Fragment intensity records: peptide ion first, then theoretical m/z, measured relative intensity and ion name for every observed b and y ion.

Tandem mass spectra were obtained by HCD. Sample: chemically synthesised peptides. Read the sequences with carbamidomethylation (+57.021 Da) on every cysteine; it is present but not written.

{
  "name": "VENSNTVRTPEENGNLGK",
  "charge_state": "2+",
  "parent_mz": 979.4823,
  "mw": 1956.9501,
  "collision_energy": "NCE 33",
  "ions": [[147.113, 223, "y1+"], [204.134, 1000, "y2+"], [229.118, 302, "b2+"], [317.218, 613, "y3+"], [343.161, 130, "b3+"], [431.261, 188, "y4+"], [488.283, 324, "y5+"], [602.326, 340, "y6+"], [645.284, 70, "b6+"], [707.868, 41, "y13++"], [731.368, 139, "y7+"], [764.355, 57, "b14++"], [764.889, 141, "y14++"], [808.405, 150, "y15++"], [821.377, 151, "b15++"], [865.427, 510, "y16++"], [877.919, 133, "b16++"], [900.453, 458, "b8+"], [929.948, 197, "y17++"], [957.464, 623, "y9+"], [1001.501, 556, "b9+"], [1058.511, 170, "y10+"], [1214.612, 199, "y11+"], [1227.596, 370, "b11+"], [1313.681, 77, "y12+"], [1356.639, 319, "b12+"], [1414.729, 51, "y13+"], [1470.682, 129, "b13+"], [1527.703, 66, "b14+"], [1641.746, 147, "b15+"]]
}

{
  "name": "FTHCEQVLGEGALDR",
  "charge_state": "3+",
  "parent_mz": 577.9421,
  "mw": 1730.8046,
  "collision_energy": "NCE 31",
  "ions": [[175.119, 128, "y1+"], [202.119, 5, "y3++"], [237.637, 4, "y4++"], [249.123, 12, "b2+"], [290.146, 51, "y2+"], [330.669, 5, "y6++"], [338.131, 17, "b5++"], [386.182, 30, "b3+"], [402.161, 109, "b6++"], [403.230, 75, "y3+"], [415.722, 10, "y8++"], [451.695, 50, "b7++"], [474.267, 68, "y4+"], [508.237, 5, "b8++"], [531.289, 442, "y5+"], [536.748, 6, "b9++"], [546.213, 35, "b4+"], [660.331, 157, "y6+"], [675.255, 64, "b5+"], [717.353, 1000, "y7+"], [742.352, 13, "y13++"], [803.314, 356, "b6+"], [830.437, 271, "y8+"], [902.383, 310, "b7+"], [929.505, 30, "y9+"], [1072.488, 21, "b9+"]]
}

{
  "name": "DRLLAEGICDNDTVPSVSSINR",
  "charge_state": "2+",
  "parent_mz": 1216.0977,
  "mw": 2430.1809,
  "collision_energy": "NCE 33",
  "ions": [[175.119, 210, "y1+"], [272.135, 216, "b2+"], [385.219, 81, "b3+"], [498.303, 112, "b4+"], [576.310, 82, "y5+"], [698.383, 355, "b6+"], [859.463, 493, "y8+"], [958.532, 102, "y9+"], [1059.579, 767, "y10+"], [1143.546, 706, "b10+"], [1158.584, 1000, "y21++"], [1174.606, 79, "y11+"], [1288.649, 567, "y12+"], [1372.616, 529, "b12+"], [1473.664, 97, "b13+"], [1563.707, 142, "y14+"], [1572.732, 240, "b14+"], [1733.812, 186, "y16+"]]
}

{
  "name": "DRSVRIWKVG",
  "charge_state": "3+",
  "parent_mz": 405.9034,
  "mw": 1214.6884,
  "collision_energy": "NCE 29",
  "ions": [[175.108, 118, "y2+"], [272.135, 12, "b2+"], [301.687, 3, "y5++"], [303.203, 13, "y3+"], [307.672, 58, "b5++"], [359.167, 12, "b3+"], [364.214, 31, "b6++"], [429.271, 4, "y7++"], [457.254, 203, "b7++"], [472.787, 27, "y8++"], [489.282, 13, "y4+"], [521.301, 1000, "b8++"], [570.835, 16, "b9++"], [602.366, 4, "y5+"]]
}

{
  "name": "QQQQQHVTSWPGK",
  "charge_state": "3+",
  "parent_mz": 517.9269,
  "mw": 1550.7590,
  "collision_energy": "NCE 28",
  "ions": [[147.113, 257, "y1+"], [151.097, 17, "y3++"], [204.134, 138, "y2+"], [257.124, 299, "b2+"], [301.187, 1000, "y3+"], [385.183, 101, "b3+"], [387.711, 22, "y7++"], [389.683, 145, "b6++"], [439.217, 71, "b7++"], [456.240, 508, "y8++"], [487.266, 140, "y4+"], [489.741, 38, "b8++"], [513.242, 53, "b4+"], [520.270, 406, "y9++"], [533.257, 35, "b9++"], [574.298, 252, "y5+"], [584.299, 589, "y10++"], [626.297, 29, "b10++"], [648.328, 616, "y11++"], [675.346, 755, "y6+"], [703.334, 91, "b12++"], [712.357, 81, "y12++"], [774.414, 300, "y7+"], [911.473, 78, "y8+"], [1039.532, 29, "y9+"]]
}

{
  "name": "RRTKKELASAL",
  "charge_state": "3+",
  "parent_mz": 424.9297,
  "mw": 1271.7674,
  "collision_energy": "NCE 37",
  "ions": [[132.102, 1000, "y1+"], [203.139, 272, "y2+"], [313.210, 73, "b2+"], [335.727, 89, "b5++"], [400.248, 152, "b6++"], [414.257, 28, "b3+"], [456.791, 186, "b7++"], [492.309, 559, "b8++"], [535.825, 765, "b9++"], [542.352, 73, "b4+"], [571.344, 574, "b10++"]]
}

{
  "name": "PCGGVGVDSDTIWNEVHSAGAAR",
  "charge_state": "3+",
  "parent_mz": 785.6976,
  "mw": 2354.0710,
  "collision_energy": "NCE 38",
  "ions": [[175.119, 354, "y1+"], [246.156, 54, "y2+"], [258.091, 543, "b2+"], [315.112, 204, "b3+"], [317.193, 23, "y3+"], [335.175, 163, "y7++"], [372.134, 398, "b4+"], [374.215, 238, "y4+"], [445.252, 352, "y5+"], [449.230, 30, "y9++"], [471.202, 349, "b5+"], [506.252, 86, "y10++"], [528.224, 183, "b6+"], [532.284, 855, "y6+"], [599.292, 242, "y11++"], [627.292, 199, "b7+"], [669.343, 1000, "y7+"], [742.319, 155, "b8+"], [768.411, 449, "y8+"], [807.387, 33, "y15++"], [829.351, 38, "b9+"], [897.454, 301, "y9+"], [944.378, 111, "b10+"], [1011.497, 562, "y10+"], [1045.426, 41, "b11+"], [1197.576, 643, "y11+"], [1310.660, 107, "y12+"], [1411.708, 72, "y13+"], [1526.735, 57, "y14+"], [1613.767, 39, "y15+"], [1728.794, 35, "y16+"]]
}

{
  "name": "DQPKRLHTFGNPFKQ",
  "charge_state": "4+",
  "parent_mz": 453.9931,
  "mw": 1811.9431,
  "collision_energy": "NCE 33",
  "ions": [[147.076, 402, "y1+"], [244.093, 285, "b2+"], [260.150, 1000, "y4++"], [275.171, 321, "y2+"], [326.182, 27, "b8+++"], [341.146, 7, "b3+"], [394.212, 31, "b10+++"], [422.240, 305, "y3+"], [432.227, 49, "b11+++"], [438.246, 150, "b7++"], [488.770, 174, "b8++"], [519.293, 499, "y4+"], [523.960, 25, "y13+++"], [562.304, 90, "b9++"], [590.815, 314, "b10++"], [647.836, 285, "b11++"], [690.357, 12, "y6+"], [738.426, 18, "b6+"], [875.485, 27, "b7+"]]
}

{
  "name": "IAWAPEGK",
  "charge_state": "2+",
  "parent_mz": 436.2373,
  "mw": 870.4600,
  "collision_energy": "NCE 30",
  "ions": [[147.113, 16, "y1+"], [185.128, 219, "b2+"], [204.134, 188, "y2+"], [215.618, 4, "y4++"], [333.177, 38, "y3+"], [344.177, 27, "y6++"], [371.208, 31, "b3+"], [379.695, 3, "y7++"], [430.230, 1000, "y4+"], [442.245, 22, "b4+"], [501.267, 351, "y5+"], [687.346, 389, "y6+"], [758.383, 278, "y7+"]]
}

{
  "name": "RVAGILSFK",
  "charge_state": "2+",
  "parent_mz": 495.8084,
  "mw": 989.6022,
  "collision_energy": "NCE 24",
  "ions": [[147.113, 498, "y1+"], [294.181, 386, "y2+"], [349.221, 75, "b7++"], [381.213, 247, "y3+"], [494.297, 88, "y4+"], [497.319, 169, "b5+"], [610.404, 399, "b6+"], [697.436, 733, "b7+"], [735.440, 64, "y7+"], [834.508, 122, "y8+"], [844.504, 1000, "b8+"]]
}

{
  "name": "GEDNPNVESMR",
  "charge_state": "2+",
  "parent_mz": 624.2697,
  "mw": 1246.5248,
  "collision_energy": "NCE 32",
  "ions": [[175.119, 68, "y1+"], [187.071, 192, "b2+"], [302.098, 103, "b3+"], [306.159, 38, "y2+"], [393.191, 212, "y3+"], [416.141, 50, "b4+"], [416.703, 351, "y7++"], [473.724, 16, "y8++"], [513.194, 14, "b5+"], [522.234, 384, "y4+"], [621.302, 184, "y5+"], [627.237, 4, "b6+"], [726.305, 11, "b7+"], [735.345, 202, "y6+"], [832.398, 1000, "y7+"], [946.441, 95, "y8+"], [1061.468, 127, "y9+"]]
}

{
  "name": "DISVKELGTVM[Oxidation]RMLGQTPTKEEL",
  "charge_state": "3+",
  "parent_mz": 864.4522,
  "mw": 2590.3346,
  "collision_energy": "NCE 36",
  "ions": [[132.102, 236, "y1+"], [229.118, 1000, "b2+"], [316.150, 797, "b3+"], [390.187, 61, "y3+"], [415.219, 100, "b4+"], [518.282, 304, "y4+"], [619.330, 90, "y5+"], [672.356, 314, "b6+"], [673.361, 129, "b12++"], [716.383, 569, "y6+"], [785.440, 188, "b7+"], [817.430, 153, "y7+"], [823.934, 78, "b15++"], [842.462, 114, "b8+"], [938.487, 132, "b17++"], [960.500, 106, "y17++"], [1002.510, 81, "y9+"], [1025.021, 117, "y18++"], [1089.069, 82, "y19++"]]
}